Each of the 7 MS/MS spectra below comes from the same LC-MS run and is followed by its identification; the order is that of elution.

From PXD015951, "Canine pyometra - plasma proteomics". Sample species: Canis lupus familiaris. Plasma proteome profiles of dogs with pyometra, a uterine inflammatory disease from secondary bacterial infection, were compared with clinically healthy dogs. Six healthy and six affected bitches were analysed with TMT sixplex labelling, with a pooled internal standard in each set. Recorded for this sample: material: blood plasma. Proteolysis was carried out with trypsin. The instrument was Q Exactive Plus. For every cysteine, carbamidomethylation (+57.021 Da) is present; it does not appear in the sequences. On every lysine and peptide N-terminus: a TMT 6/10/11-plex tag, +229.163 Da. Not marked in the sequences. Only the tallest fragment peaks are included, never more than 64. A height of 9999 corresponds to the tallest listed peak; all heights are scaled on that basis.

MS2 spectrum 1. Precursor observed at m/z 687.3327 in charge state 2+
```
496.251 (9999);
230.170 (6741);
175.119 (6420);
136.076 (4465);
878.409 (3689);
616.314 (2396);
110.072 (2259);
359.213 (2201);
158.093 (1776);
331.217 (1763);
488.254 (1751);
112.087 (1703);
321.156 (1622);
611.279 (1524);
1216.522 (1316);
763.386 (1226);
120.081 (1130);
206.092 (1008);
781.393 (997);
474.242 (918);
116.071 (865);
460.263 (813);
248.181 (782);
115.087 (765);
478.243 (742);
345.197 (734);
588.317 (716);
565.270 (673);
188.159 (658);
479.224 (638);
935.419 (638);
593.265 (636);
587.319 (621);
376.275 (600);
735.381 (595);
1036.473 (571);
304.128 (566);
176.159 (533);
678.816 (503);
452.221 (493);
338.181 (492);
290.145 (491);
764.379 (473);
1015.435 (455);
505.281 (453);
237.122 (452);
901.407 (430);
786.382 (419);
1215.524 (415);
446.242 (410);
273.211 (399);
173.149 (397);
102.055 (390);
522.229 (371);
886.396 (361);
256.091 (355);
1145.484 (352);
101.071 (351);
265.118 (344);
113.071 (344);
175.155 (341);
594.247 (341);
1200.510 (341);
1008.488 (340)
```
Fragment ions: 175.119: y1 +R; 338.181: y2 +Y; 496.251: y4 +GT; 611.279: y5 +N(+0.98); 886.396: y7 +QF; 1015.435: y8 +E; 359.213: b1 +E; 488.254: b2 +E; 616.314: b3 +Q; 763.386: b4 +F; 878.409: b5 +N(+0.98); 935.419: b6 +G; 1036.473: b7 +T; 158.093: y1-17; 321.156: y2-17; 478.243: y4-18; 479.224: y4-17; 593.265: y5-18; 594.247: y5-17; 331.217: a1; 460.263: a2; 588.317: a3; 1008.488: a7; 678.816: precursor-17(2+); 237.122: TY-28 internal; 265.118: TY internal; 101.071: Q immonium; 102.055: E immonium; 112.087: R-17 immonium; 120.081: F immonium; 136.076: Y immonium; 230.170: cleaved tag
What it could be:
1) EEQFN(+0.98)GTYR 0.99
Chemical formula: C57[13C]4H89N14[15N]O21
Observed mass: 1372.651 Da

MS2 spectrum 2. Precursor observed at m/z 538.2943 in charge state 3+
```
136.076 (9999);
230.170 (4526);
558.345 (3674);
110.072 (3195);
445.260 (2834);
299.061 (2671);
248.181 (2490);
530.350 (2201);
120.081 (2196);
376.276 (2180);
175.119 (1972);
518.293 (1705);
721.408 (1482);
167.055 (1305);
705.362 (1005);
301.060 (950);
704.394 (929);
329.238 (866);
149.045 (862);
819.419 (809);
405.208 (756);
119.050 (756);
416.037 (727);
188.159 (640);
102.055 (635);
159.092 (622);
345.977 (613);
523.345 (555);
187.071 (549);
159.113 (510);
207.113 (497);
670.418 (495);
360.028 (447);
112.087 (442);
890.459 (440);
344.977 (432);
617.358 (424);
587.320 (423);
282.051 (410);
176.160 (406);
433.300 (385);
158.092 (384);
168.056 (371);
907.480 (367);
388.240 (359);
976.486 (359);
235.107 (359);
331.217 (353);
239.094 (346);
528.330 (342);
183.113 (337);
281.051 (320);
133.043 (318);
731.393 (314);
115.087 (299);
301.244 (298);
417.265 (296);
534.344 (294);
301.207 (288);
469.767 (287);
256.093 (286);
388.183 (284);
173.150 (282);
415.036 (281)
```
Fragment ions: 175.119: y1 +R; 405.208: y3 +TE; 518.293: y4 +L; 617.358: y5 +V; 704.394: y6 +S; 819.419: y7 +D; 890.459: y8 +A; 331.217: b1 +T; 388.240: b2 +G; 445.260: b3 +G; 558.345: b4 +I; 721.408: b5 +Y; 907.480: b7 +AD; 158.092: y1-17; 388.183: y3-17; 976.486: b8-18; 417.265: a3; 530.350: a4; 187.071: AD internal; 207.113: YA-28 internal; 235.107: YA internal; 102.055: E immonium; 112.087: R-17 immonium; 136.076: Y immonium; 230.170: cleaved tag
What it could be:
1) TGGIYADSVLTER at M+2 0.99
Chemical formula: C67[13C]4H116N17[15N]O24
Species: Canis lupus
Observed mass: 1611.861 Da (M+2 peak)

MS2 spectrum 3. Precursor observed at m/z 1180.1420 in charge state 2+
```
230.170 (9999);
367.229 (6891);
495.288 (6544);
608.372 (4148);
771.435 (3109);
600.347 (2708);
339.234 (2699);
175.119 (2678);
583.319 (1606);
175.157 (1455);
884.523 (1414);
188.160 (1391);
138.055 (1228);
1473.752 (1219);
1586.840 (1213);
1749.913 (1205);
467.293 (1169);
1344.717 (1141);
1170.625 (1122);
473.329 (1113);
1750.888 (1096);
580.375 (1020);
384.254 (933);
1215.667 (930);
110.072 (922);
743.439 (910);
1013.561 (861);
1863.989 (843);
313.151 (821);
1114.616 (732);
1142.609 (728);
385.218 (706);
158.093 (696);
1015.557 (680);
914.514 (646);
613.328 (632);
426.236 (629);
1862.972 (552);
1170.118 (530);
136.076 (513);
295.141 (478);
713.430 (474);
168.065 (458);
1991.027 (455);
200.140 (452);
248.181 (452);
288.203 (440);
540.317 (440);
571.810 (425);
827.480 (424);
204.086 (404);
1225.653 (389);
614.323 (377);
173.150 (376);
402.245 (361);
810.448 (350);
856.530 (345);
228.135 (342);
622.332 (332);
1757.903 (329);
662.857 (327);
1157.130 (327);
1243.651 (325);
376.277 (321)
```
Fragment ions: 175.119: y1 +R; 288.203: y2 +L; 402.245: y3 +N; 600.347: y5 +PT; 713.430: y6 +I; 827.480: y7 +N; 914.514: y8 +S; 1015.557: y9 +T; 1114.616: y10 +V; 1215.667: y11 +T; 1344.717: y12 +E; 1473.752: y13 +E; 1586.840: y14 +I; 1749.913: y15 +Y; 1862.972: y16 +L; 1991.027: y17 +Q; 367.229: b1 +H; 495.288: b2 +Q; 608.372: b3 +L; 771.435: b4 +Y; 884.523: b5 +I; 1013.561: b6 +E; 1142.609: b7 +E; 1243.651: b8 +T; 158.093: y1-17; 385.218: y3-17; 583.319: y5-17; 810.448: y7-17; 1225.653: b8-18; 662.857: b9-18(2+); 339.234: a1; 467.293: a2; 580.375: a3; 743.439: a4; 856.530: a5; 1170.625: precursor-17(2+); 200.140: NI-28 internal; 228.135: NI internal; 295.141: PTN-18 internal; 313.151: PTN internal; 426.236: NIPT internal; 110.072: H immonium; 136.076: Y immonium; 230.170: cleaved tag; 1863.989: y16 M+1
What it could be:
1) HQLYIEETVTSNIPTNLR at M+2 0.99
Chemical formula: C101[13C]4H170N27[15N]O33
Observed mass: 2358.269 Da (M+2 peak)

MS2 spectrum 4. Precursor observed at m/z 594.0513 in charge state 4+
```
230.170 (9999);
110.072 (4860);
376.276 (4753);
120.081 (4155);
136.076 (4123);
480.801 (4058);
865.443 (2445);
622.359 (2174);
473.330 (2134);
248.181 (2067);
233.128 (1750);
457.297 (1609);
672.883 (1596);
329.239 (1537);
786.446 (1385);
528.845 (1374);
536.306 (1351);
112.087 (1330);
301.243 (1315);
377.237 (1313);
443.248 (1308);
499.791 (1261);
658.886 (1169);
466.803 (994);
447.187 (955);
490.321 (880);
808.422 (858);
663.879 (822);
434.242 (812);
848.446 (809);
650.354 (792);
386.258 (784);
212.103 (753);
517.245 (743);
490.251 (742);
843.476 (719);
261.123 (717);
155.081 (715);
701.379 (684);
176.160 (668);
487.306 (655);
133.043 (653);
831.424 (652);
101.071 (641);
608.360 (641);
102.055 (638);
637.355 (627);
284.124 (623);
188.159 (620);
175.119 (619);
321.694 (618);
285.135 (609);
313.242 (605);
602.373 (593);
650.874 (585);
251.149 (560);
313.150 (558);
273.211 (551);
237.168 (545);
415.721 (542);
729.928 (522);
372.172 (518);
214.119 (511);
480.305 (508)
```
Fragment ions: 376.276: y1 +K; 536.306: y2 +C; 637.355: y3 +T; 848.446: y5 +PN; 377.237: b1 +F; 490.321: b2 +L; 650.354: b3 +C; 808.422: b5 +TG; 865.443: b6 +G; 831.424: y5-17; 415.721: y5-18(2+); 622.359: a3; 214.119: GGV internal; 284.124: ADP internal; 313.150: PNT internal; 447.187: PYAD internal; 120.081: F immonium; 133.043: C(cam) immonium; 136.076: Y immonium; 230.170: cleaved tag
What it could be:
1) FLCTGGVNPYADPNTCK at M+1 0.95
Chemical formula: C98[13C]8H164N24[15N]2O31S2
Species: Canis lupus
Observed mass: 2372.176 Da (M+1 peak)

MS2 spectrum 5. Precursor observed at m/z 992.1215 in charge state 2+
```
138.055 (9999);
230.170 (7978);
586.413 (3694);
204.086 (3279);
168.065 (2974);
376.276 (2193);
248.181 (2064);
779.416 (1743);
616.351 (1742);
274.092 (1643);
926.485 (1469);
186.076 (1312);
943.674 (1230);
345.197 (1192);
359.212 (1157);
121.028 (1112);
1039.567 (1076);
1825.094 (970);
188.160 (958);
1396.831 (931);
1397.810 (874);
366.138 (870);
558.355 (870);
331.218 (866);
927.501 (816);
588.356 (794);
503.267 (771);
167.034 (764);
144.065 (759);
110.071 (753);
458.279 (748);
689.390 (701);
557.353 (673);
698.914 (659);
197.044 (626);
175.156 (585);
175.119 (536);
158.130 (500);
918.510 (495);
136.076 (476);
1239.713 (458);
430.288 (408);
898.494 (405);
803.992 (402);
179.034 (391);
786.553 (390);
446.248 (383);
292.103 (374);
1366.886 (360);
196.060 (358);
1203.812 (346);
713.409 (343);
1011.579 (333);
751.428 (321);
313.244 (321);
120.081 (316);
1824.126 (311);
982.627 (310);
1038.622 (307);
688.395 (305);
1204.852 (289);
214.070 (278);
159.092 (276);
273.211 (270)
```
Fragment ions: 376.276: y1 +K; 586.413: y3 +PL; 943.674: y4 +K; 1203.812: y6 +FI; 1366.886: y7 +Y; 359.212: b1 +E; 446.248: b2 +S; 503.267: b3 +G; 616.351: b4 +L; 779.416: b5 +Y; 926.485: b6 +F; 1039.567: b7 +I; 1396.831: b8 +K; 698.914: b8(2+); 803.992: b10(2+) +PL; 331.218: a1; 588.356: a4; 898.494: a6; 1011.579: a7; 120.081: F immonium; 136.076: Y immonium; 230.170: cleaved tag
What it could be:
1) ESGLYFIKPLK at M+1 0.99
Chemical formula: C87[13C]12H159N16[15N]3O22
Species: Canis lupus
Observed mass: 1982.228 Da (M+1 peak)

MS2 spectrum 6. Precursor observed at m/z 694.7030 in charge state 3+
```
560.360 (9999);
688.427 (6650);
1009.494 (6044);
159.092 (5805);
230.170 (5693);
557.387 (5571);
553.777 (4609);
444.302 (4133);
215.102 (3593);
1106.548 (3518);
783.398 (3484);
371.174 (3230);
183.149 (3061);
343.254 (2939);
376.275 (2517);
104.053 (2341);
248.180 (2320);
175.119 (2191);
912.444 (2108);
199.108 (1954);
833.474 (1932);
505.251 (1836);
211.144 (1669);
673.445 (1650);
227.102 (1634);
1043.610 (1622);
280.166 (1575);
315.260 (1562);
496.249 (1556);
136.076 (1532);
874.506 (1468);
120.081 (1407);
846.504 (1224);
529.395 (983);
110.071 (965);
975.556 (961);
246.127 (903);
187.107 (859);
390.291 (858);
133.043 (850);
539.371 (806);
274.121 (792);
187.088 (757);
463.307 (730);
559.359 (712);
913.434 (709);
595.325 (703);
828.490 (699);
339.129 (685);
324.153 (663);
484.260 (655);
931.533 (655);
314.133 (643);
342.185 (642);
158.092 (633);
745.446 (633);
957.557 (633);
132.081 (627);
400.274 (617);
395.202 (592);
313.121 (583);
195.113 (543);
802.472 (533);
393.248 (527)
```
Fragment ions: 175.119: y1 +R; 395.202: y3 +GY; 496.249: y4 +T; 595.325: y5 +V; 783.398: y7 +ST; 912.444: y8 +E; 1009.494: y9 +P; 505.251: y9(2+); 1106.548: y10 +P; 553.777: y10(2+); 343.254: b1 +I; 444.302: b2 +T; 557.387: b3 +I; 688.427: b4 +M; 874.506: b5 +W; 975.556: b6 +T; 158.092: y1-17; 539.371: b3-18; 315.260: a1; 529.395: a3; 195.113: PP internal; 199.108: TP internal; 227.102: PE internal; 314.133: PES internal; 324.153: PPE internal; 104.053: M immonium; 136.076: Y immonium; 159.092: W immonium; 230.170: cleaved tag
What it could be:
1) ITIMWTPPESTVTGYR at M+1 0.99
Chemical formula: C92[13C]4H150N21[15N]O27S
Observed mass: 2081.087 Da (M+1 peak)

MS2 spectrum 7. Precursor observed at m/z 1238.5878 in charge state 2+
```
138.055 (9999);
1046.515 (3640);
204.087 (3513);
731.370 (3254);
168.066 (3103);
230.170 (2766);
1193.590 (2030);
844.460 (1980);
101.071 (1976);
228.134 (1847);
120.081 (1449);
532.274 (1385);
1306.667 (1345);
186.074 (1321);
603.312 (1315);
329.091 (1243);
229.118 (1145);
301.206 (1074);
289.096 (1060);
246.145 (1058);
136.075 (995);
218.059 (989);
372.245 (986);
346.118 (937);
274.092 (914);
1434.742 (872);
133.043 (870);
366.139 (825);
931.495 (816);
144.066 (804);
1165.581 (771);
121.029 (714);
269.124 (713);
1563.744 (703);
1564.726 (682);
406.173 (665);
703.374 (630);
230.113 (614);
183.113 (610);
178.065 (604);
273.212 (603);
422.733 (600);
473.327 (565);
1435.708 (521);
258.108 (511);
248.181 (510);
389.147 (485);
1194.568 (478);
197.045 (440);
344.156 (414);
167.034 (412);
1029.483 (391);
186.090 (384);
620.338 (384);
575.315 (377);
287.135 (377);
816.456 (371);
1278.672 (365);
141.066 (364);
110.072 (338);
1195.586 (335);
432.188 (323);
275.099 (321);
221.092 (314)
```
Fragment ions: 246.145: y2 +QV; 406.173: y3 +C; 301.206: b1 +A; 372.245: b2 +A; 532.274: b3 +C; 603.312: b4 +A; 731.370: b5 +Q; 844.460: b6 +L; 931.495: b7 +S; 1046.515: b8 +D; 1193.590: b9 +F; 1306.667: b10 +L; 1434.742: b11 +Q; 1563.744: b12 +E; 228.134: y2-18; 229.118: y2-17; 389.147: y3-17; 1029.483: b8-17; 273.212: a1; 575.315: a4; 703.374: a5; 816.456: a6; 1165.581: a9; 1278.672: a10; 269.124: GTQ-18 internal; 287.135: GTQ internal; 344.156: GTQG internal; 346.118: QGC internal; 101.071: Q immonium; 120.081: F immonium; 133.043: C(cam) immonium; 136.075: Y immonium; 230.170: cleaved tag
What it could be:
1) AACAQLSDFLQEYGTQGCQV at M+1 0.98
Chemical formula: C102[13C]4H164N27[15N]O36S2
Observed mass: 2475.161 Da (M+1 peak)